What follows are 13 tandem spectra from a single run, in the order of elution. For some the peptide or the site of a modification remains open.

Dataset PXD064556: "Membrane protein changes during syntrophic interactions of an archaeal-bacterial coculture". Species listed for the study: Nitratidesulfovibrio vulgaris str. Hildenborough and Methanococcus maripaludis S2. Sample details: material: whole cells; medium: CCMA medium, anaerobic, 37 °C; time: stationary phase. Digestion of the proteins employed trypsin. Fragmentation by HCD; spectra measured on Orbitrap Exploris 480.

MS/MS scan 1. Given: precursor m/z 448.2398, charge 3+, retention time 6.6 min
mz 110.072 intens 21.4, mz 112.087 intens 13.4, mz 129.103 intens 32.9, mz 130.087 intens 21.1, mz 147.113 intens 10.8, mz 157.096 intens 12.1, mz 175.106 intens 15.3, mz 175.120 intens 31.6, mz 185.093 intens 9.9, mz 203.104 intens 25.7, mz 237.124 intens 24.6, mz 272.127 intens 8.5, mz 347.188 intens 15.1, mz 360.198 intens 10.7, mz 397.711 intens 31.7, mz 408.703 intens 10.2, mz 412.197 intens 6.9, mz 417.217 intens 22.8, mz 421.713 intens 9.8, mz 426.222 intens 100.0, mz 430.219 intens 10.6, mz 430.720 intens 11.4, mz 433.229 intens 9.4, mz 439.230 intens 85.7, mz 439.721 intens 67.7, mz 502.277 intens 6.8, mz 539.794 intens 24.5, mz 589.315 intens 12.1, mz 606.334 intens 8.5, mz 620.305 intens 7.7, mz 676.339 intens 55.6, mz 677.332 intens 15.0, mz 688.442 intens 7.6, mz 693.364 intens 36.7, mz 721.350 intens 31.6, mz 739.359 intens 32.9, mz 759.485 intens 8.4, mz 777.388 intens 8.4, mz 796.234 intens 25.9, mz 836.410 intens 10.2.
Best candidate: TYHGHAADKKSK, probability 0.60
Peak annotations:
147.113,y1
539.794,y10 2+
360.198,y10 3+
129.103,y1-H2O
130.087,y1-NH3
237.124,a2
110.072,imm(H)

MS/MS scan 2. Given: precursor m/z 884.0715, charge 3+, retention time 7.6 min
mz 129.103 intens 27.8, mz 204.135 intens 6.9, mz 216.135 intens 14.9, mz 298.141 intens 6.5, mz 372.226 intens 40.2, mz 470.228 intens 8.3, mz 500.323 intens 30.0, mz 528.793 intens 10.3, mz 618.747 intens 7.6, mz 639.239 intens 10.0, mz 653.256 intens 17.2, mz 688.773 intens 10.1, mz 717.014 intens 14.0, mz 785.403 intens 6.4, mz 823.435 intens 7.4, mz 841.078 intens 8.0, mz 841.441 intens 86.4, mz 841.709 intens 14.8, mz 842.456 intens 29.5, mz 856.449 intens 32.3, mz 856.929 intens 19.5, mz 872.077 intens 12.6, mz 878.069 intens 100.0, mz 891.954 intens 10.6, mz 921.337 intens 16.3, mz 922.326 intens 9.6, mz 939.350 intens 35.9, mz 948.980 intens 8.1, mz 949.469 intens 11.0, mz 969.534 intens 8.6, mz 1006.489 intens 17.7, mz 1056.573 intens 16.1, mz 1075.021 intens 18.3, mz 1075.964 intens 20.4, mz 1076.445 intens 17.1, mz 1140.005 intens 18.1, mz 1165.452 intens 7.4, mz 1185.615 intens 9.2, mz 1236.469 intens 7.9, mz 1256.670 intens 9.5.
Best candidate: ENEEHDNAPEASAAESKPEDKPAGK, probability 0.99
Modifications: none
Chemical formula: C108H168N32O46
Protein match: Glycerol-3-phosphate acyltransferase (plsY, Q726E5)
Order taken from the database: E1-E4, P9-E10, S12-A13, P18-D20, P22-A23, G24-K25
Peak annotations:
204.135,y2
372.226,y4
500.323,y5
841.441,y8
969.534,y9
1056.573,y10
528.793,y10 2+
1185.615,y11
1256.670,y12
856.449,y17 2+
891.954,y18 2+
948.980,y19 2+
1006.489,y20 2+
1075.021,y21 2+
639.239,b5
939.350,b8
1165.452,b10
1236.469,b11
618.747,b11 2+
1075.964,b20 2+
1140.005,b21 2+
129.103,y1-H2O
823.435,y8-H2O
921.337,b8-H2O
922.326,b8-NH3
653.256,b12-H2O 2+
688.773,b13-H2O 2+
878.069,p-H2O 3+
216.135,internal SK
298.141,internal APE
470.228,internal KPED

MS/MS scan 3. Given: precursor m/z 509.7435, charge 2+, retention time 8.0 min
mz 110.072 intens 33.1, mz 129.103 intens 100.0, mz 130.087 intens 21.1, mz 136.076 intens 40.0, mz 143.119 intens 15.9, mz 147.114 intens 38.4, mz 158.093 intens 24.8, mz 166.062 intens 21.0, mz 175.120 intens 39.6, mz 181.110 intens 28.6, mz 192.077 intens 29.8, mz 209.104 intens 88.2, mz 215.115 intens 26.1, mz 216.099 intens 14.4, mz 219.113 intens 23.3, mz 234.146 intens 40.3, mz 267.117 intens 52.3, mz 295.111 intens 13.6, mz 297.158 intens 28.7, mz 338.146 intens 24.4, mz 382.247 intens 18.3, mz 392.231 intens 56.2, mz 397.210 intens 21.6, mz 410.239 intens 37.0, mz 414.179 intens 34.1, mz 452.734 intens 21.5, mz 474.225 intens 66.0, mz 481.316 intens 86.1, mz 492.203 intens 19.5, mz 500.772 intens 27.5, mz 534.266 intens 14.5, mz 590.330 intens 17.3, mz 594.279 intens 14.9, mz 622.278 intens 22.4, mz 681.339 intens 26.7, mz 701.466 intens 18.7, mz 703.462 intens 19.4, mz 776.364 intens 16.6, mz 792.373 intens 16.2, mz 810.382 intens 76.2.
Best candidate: AHEFHYSK, probability 0.99
Modifications: none
Chemical formula: C47H63N13O13
Protein match: Cobyrinate a,c-diamide synthase (cbiA, A6VH63)
Order taken from the database: none
Peak annotations:
147.114,y1
234.146,y2
397.210,y3
534.266,y4
681.339,y5
810.382,y6
474.225,y7 2+
209.104,b2
338.146,b3
622.278,b5
129.103,y1-H2O
130.087,y1-NH3
792.373,y6-H2O
181.110,a2
594.279,a5
414.179,internal HEF
110.072,imm(H)
136.076,imm(Y)

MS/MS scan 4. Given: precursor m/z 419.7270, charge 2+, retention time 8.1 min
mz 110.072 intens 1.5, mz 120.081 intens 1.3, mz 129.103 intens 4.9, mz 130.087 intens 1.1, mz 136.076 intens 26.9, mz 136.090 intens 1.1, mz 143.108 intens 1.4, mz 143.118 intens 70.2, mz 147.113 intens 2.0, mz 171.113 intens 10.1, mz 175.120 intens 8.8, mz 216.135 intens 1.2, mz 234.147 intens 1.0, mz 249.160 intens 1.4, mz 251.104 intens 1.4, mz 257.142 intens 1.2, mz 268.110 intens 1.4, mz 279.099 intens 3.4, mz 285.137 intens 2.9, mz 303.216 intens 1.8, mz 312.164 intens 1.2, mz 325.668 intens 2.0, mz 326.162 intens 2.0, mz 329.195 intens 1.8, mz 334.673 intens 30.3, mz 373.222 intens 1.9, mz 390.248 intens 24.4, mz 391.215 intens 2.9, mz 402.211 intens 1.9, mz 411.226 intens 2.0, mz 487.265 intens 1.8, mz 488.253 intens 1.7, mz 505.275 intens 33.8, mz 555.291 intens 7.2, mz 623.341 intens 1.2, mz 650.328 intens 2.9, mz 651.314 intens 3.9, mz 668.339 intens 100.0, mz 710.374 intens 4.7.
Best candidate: GIYDSKR, probability 0.99
Modifications: none
Chemical formula: C36H59N11O12
Protein match: DNA-directed RNA polymerase subunit beta (rpoB, Q727C7)
Order taken from the database: none
Peak annotations:
175.120,y1
303.216,y2
390.248,y3
505.275,y4
668.339,y5
334.673,y5 2+
391.215,y6 2+
171.113,b2
373.222,y3-NH3
487.265,y4-H2O
488.253,y4-NH3
650.328,y5-H2O
651.314,y5-NH3
325.668,y5-H2O 2+
326.162,y5-NH3 2+
143.118,a2
216.135,internal SK
251.104,internal YD-CO
279.099,internal YD
136.076,imm(Y)

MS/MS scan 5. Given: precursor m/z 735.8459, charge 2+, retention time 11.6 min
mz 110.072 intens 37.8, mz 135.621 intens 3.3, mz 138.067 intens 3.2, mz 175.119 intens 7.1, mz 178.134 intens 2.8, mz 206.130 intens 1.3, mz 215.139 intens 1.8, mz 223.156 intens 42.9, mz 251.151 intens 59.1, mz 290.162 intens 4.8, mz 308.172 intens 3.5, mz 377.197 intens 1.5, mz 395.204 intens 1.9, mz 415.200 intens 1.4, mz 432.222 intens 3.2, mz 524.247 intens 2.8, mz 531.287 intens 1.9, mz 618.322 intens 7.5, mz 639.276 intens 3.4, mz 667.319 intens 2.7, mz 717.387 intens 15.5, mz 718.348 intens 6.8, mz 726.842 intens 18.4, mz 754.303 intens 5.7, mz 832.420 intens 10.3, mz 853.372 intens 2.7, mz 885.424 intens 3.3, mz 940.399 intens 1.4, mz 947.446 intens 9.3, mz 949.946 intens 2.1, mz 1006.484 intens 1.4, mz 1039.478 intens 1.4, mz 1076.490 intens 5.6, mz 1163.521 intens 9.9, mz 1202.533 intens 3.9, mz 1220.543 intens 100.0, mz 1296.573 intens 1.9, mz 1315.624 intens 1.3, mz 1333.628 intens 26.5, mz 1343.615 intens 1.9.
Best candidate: HLGSEDDVSVQER, probability 0.99
Modifications: none
Chemical formula: C59H95N19O25
Protein match: Ribonuclease R (rnr, Q728Y5)
Order taken from the database: Q11-E12
Peak annotations:
175.119,y1
432.222,y3
531.287,y4
618.322,y5
717.387,y6
832.420,y7
947.446,y8
1076.490,y9
1163.521,y10
1220.543,y11
1333.628,y12
667.319,y12 2+
251.151,b2
308.172,b3
395.204,b4
524.247,b5
639.276,b6
754.303,b7
853.372,b8
940.399,b9
1039.478,b10
1296.573,b12
1202.533,y11-H2O
1315.624,y12-H2O
290.162,b3-H2O
377.197,b4-H2O
223.156,a2
726.842,p-H2O 2+
110.072,imm(H)

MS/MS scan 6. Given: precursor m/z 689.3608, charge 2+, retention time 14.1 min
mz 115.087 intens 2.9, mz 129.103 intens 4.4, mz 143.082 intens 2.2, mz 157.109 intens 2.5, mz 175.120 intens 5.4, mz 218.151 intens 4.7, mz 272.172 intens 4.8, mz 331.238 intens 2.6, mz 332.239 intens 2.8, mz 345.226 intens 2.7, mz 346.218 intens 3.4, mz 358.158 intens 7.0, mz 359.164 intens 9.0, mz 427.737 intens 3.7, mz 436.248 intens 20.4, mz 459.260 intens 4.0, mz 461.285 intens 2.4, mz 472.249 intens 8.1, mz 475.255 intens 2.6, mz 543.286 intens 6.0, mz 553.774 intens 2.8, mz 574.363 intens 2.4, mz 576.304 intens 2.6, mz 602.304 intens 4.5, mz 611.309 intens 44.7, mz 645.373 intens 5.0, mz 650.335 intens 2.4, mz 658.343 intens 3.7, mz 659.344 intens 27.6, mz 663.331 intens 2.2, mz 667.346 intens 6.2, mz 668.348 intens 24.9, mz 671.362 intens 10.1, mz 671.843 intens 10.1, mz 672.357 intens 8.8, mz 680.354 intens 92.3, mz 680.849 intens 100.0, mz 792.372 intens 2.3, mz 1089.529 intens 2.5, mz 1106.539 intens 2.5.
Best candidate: LMFDRETGRPR, probability 0.99
Modifications: none
Chemical formula: C58H96N20O17S
Protein match: RNA-binding protein (DVU_1257, Q72CM6)
Order taken from the database: L1-D4, T7-R9
Peak annotations:
175.120,y1
272.172,y2
436.248,y7 2+
663.331,b5
792.372,b6
1106.539,b9
553.774,b9 2+
602.304,b10 2+
157.109,y1-H2O
427.737,y7-NH3 2+
1089.529,b9-NH3
680.354,p-H2O 2+
680.849,p-NH3 2+

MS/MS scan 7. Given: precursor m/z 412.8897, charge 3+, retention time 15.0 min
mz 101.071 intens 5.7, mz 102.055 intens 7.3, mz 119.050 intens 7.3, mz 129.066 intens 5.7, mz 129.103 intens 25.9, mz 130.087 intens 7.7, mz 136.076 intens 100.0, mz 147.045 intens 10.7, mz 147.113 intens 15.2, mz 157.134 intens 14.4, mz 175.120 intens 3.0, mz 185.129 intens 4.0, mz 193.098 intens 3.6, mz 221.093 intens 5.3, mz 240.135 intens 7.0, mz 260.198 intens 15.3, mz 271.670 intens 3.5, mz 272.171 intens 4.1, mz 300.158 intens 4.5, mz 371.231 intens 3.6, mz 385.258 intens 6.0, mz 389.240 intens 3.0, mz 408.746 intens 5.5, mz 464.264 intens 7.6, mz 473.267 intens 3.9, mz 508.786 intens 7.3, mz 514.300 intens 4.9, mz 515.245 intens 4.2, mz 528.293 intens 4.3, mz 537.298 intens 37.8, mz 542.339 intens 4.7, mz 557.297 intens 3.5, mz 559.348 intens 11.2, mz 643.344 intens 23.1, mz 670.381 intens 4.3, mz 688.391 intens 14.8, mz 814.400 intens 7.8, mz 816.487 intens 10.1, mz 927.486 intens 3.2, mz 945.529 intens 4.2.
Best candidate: YGAEKEGLELK, probability 0.99
Modifications: none
Chemical formula: C55H89N13O19
Protein match: Cell division protein FtsA (ftsA, Q728V2)
Order taken from the database: G7-L8
Peak annotations:
147.113,y1
260.198,y2
389.240,y3
559.348,y5
688.391,y6
816.487,y7
408.746,y7 2+
945.529,y8
473.267,y8 2+
508.786,y9 2+
537.298,y10 2+
221.093,b2
129.103,y1-H2O
130.087,y1-NH3
371.231,y3-H2O
670.381,y6-H2O
464.264,y8-H2O 2+
528.293,y10-H2O 2+
193.098,a2
101.071,internal GA-CO
129.066,internal GA
300.158,internal EGL
102.055,imm(E)
136.076,imm(Y)

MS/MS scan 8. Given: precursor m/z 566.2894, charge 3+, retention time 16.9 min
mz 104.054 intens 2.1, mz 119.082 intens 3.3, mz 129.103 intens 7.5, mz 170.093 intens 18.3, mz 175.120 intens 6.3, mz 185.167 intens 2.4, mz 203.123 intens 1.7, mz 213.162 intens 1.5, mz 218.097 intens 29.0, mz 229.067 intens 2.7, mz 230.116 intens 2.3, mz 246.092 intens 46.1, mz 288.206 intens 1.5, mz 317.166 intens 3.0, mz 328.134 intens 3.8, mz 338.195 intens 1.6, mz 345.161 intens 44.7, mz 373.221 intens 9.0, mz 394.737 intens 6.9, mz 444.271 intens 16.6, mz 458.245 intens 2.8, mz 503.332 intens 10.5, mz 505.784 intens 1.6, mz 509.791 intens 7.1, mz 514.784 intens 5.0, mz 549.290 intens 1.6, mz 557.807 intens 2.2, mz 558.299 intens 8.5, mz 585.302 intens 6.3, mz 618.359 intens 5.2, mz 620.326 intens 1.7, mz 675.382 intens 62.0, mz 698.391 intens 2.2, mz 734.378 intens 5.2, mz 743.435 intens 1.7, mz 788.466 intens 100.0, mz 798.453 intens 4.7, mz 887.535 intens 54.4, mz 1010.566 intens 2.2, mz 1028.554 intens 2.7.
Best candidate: TQDIDNPSKLPDPTR, probability 0.90
Modifications: none
Chemical formula: C71H117N21O27
Protein match: Elongation factor 4 (lepA, Q72E76)
Order taken from the database: T1-Q2, D3-I4, D5-N6, P7-K9, P11-D12, P13-T14
Peak annotations:
175.120,y1
373.221,y3
585.302,y5
698.391,y6
1010.566,y9
505.784,y9 2+
620.326,y11 2+
734.378,y13 2+
230.116,b2

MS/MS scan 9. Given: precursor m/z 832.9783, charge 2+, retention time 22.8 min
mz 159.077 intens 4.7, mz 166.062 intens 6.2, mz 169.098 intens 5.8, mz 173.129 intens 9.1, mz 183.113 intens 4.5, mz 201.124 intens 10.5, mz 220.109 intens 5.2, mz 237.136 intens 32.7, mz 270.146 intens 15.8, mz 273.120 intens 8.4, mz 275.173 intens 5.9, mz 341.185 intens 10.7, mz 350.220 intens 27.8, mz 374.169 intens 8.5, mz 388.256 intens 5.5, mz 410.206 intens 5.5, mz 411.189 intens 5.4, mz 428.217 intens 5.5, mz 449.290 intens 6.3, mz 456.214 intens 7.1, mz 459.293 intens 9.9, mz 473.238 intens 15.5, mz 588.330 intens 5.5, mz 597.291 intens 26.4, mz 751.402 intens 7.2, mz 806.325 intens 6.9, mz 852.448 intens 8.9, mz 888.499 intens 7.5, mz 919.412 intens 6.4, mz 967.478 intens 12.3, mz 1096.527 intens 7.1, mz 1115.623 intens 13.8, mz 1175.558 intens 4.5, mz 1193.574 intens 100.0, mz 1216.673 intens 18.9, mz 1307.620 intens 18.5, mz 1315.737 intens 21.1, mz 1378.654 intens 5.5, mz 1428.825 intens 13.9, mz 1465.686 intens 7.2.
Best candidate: VHIVTGAVTSAQNIVR, probability 0.90
Modifications: none
Chemical formula: C72H125N23O22
Protein match: Cell division protein FtsA (ftsA, Q728V2)
Order taken from the database: V1-H2, G6-V8, T9-R16
Peak annotations:
888.499,y8
1115.623,y11
1216.673,y12
1315.737,y13
1428.825,y14
237.136,b2
350.220,b3
449.290,b4

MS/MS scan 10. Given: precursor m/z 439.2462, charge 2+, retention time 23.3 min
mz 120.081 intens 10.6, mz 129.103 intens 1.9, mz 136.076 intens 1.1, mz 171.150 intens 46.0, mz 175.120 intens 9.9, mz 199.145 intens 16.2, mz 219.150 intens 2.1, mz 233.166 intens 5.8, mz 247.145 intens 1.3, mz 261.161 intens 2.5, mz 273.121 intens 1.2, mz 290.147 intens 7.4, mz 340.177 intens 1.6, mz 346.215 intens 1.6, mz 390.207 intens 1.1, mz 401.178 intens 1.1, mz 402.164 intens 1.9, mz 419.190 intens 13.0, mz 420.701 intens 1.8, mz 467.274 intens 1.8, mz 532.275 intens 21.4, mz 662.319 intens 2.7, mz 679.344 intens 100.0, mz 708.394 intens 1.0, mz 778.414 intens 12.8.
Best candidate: VVFLEDR, probability 0.99
Modifications: none
Chemical formula: C40H64N10O12
Protein match: Iron-sulfur cluster-binding protein (DVU_3350, Q725S4)
Order taken from the database: none
Peak annotations:
175.120,y1
290.147,y2
419.190,y3
532.275,y4
679.344,y5
340.177,y5 2+
778.414,y6
199.145,b2
346.215,b3
273.121,y2-NH3
401.178,y3-H2O
402.164,y3-NH3
662.319,y5-NH3
171.150,a2
219.150,internal VF-CO
233.166,internal FL-CO
247.145,internal VF
261.161,internal FL
390.207,internal FLE
120.081,imm(F)

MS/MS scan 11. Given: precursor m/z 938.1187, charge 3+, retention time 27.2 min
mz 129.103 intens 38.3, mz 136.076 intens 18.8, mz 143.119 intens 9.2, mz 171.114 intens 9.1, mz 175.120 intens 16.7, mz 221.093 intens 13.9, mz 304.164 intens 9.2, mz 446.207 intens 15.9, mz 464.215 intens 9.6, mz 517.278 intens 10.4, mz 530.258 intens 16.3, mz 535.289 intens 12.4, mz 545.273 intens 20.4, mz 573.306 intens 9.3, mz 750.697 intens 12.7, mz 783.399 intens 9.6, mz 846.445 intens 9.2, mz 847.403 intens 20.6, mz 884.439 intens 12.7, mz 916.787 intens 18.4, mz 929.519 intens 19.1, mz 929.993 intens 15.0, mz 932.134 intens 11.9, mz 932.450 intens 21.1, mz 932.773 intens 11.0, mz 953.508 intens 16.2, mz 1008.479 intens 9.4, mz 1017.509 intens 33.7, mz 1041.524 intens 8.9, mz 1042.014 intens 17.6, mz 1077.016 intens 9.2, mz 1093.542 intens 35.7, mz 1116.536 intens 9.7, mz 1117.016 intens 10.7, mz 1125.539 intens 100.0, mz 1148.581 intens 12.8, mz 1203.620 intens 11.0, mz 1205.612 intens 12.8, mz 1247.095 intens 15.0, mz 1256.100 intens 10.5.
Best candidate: YGVGSVPHTQFDESYKGIGLM[+15.9949]PEER, probability 0.99
Modifications: oxidation on M21
Chemical formula: C124H186N32O41S
Protein match: AhpF family protein/thioredoxin reductase (DVU_0283, Q72FD1)
Order taken from the database: Y1-G2, G4-S5, T9-Y15, G17-I18, G19-M21, P22-E23
Peak annotations:
175.120,y1
304.164,y2
530.258,y4
847.403,y7
1017.509,y9
573.306,y10 2+
1008.479,y17 2+
1077.016,y18 2+
1125.539,y19 2+
1247.095,y22 2+
221.093,b2
464.215,b5
783.399,y7-CH4SO
953.508,y9-CH4SO
1093.542,y19-CH4SO 2+
1116.536,y19-H2O 2+
1117.016,y19-NH3 2+
446.207,b5-H2O
545.273,b6-H2O
916.787,p-CH4SO 3+
932.450,p-NH3 3+
143.119,internal GI-CO
171.114,internal GI
136.076,imm(Y)

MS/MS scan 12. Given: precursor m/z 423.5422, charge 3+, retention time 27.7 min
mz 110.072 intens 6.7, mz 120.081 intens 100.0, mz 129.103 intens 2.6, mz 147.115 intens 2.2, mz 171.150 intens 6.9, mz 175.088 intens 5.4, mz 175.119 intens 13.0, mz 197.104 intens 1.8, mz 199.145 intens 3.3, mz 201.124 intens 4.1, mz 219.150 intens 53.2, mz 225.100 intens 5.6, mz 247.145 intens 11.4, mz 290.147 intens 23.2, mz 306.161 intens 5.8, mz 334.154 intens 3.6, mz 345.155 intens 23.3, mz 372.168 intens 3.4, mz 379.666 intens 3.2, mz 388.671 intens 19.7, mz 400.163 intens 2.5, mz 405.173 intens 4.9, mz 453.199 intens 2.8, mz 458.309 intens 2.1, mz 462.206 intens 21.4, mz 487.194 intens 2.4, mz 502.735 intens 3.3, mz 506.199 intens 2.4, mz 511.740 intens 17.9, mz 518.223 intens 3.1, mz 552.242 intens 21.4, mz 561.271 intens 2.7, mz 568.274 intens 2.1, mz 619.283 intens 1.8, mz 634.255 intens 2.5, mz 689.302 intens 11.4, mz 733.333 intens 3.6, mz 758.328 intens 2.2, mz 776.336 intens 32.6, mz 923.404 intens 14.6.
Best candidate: FVVFSHFDDR, probability 0.99
Modifications: none
Chemical formula: C60H81N15O16
Protein match: Tol-Pal system protein TolB (tolB, Q726K4)
Order taken from the database: none
Peak annotations:
175.119,y1
290.147,y2
405.173,y3
552.242,y4
689.302,y5
345.155,y5 2+
776.336,y6
388.671,y6 2+
923.404,y7
462.206,y7 2+
511.740,y8 2+
561.271,y9 2+
247.145,b2
758.328,y6-H2O
379.666,y6-H2O 2+
453.199,y7-H2O 2+
502.735,y8-H2O 2+
219.150,a2
171.150,internal VV-CO
197.104,internal SH-CO
199.145,internal VV
225.100,internal SH
372.168,internal FSH
400.163,internal HFD
487.194,internal SHFD
110.072,imm(H)
120.081,imm(F)

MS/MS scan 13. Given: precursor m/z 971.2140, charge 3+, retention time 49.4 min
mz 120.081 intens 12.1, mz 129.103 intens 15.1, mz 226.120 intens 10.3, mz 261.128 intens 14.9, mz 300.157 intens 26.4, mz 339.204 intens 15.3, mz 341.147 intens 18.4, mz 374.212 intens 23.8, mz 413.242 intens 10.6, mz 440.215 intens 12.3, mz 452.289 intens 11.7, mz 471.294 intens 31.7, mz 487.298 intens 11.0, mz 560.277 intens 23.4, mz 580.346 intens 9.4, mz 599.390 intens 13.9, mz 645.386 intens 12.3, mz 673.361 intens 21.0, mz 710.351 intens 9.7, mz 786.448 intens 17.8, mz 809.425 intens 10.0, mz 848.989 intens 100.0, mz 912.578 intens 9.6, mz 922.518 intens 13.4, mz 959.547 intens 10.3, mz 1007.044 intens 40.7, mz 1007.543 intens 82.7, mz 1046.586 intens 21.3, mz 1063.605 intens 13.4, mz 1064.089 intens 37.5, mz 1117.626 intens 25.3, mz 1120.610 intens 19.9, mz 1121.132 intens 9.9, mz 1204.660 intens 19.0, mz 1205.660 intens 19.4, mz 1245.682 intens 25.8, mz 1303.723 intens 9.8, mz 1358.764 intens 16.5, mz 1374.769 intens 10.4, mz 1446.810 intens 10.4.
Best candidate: ADLIM[+15.9949]ILLPDQVQAAVYEAEIKPNLK, probability 0.90
Modifications: oxidation on M5
Chemical formula: C132H219N31O40S
Protein match: Ketol-acid reductoisomerase (NADP(+)) (ilvC, Q72CA6)
Order taken from the database: A1-L3, P9-A14, Y17-I21, P23-K26
Peak annotations:
471.294,y4
599.390,y5
1204.660,y10
1303.723,y11
1374.769,y12
1007.044,y18 2+
300.157,b3
413.242,b4
560.277,b5
673.361,b6
786.448,b7
129.103,y1-H2O
341.147,internal PDQ
374.212,internal LIM[+15.9949]
440.215,internal PDQV
487.298,internal LIM[+15.9949]I
1007.543,y18 2+ 13C
1205.660,y10 13C
Looks chimeric with: VFPGALLQASSGAVLQAVSK, 2+, precursor 972.05. Ions: y11 1046.586, y12 1117.626, y13 1245.682, y14 1358.764